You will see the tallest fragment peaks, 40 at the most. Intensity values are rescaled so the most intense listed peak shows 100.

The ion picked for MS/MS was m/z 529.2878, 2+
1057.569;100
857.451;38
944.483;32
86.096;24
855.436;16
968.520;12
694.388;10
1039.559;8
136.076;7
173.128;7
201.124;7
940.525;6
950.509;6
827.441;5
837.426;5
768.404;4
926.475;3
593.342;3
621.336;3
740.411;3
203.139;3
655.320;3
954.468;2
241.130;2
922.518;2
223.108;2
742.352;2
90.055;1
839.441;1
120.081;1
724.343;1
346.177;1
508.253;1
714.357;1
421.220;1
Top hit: LSYTRFSLA
Confidence in the match: confident, 99%
Calculated mass: 1056.5604 Da
Source protein: Transferrin receptor protein 1 (TFRC, P02786)
Species: Homo sapiens
Precursor neutral mass: 1056.561 Da
Order not shown by the fragments: none
Peak assignments:
1057.569;100 [precursor]
857.451;38 [y7]
944.483;32 [y8]
86.096;24 [imm L/I]
855.436;16 [b7]
968.520;12 [b8]
694.388;10 [y6]
1039.559;8 [?]
136.076;7 [imm Y]
173.128;7 [a2]
201.124;7 [b2]
940.525;6 [a8]
950.509;6 [b8-H2O]
827.441;5 [a7]
837.426;5 [b7-H2O]
768.404;4 [b6]
926.475;3 [y8-H2O]
593.342;3 [y5]
621.336;3 [b5]
740.411;3 [a6]
203.139;3 [y2]
655.320;3 [?]
954.468;2 [?]
241.130;2 [?]
922.518;2 [?]
223.108;2 [?]
742.352;2 [?]
90.055;1 [y1]
839.441;1 [y7-H2O]
120.081;1 [imm F]
724.343;1 [?]
346.177;1 [b3-H2O]
508.253;1 [SYTR internal]
714.357;1 [?]
421.220;1 [YTR internal]

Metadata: Sample origin: Homo sapiens. Sample conditions: run type: fraction series; strain: SK-N-MC expressing HLA-A*02:01; material: cells; health: Ewing sarcoma; treatment: untreated; extract: HLA class I peptides (bb7.2 immunoprecipitation); fraction: 3. The analysis was done without digesting the sample with a protease. Measurements were performed with Orbitrap Fusion as the instrument.